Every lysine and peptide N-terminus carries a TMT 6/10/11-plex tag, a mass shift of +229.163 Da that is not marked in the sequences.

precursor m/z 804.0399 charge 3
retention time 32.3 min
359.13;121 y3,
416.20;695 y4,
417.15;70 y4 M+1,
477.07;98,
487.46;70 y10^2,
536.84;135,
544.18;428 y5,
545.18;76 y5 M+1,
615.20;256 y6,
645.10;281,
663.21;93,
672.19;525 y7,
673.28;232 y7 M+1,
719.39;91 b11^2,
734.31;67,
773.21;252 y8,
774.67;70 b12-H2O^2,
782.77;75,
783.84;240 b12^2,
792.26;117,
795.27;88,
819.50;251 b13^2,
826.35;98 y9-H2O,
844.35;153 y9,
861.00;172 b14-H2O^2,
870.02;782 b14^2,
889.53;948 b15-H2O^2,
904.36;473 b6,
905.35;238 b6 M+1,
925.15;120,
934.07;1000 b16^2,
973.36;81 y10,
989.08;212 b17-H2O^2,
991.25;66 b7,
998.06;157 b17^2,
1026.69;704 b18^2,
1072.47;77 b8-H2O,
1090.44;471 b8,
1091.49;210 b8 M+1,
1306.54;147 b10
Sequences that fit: {"MEEEGVSVSEMEATGAQGPSR": "high"}
Elemental formula: C94[13C]4H161N26[15N]O39S2 | Matched intensity: 90% | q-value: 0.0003 | Taxon: Homo sapiens | Measured neutral mass: 2409.098 Da

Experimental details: Sampled organism(s): Homo sapiens. Sample details: material: nuclear lysate; extract: streptavidin enrichment of biotin-tagged chromatin proteins. Proteins were cut into peptides with trypsin. Spectra from LTQ Orbitrap, fragmentation method CID. Expect fragment mass errors of up to 0.5 m/z.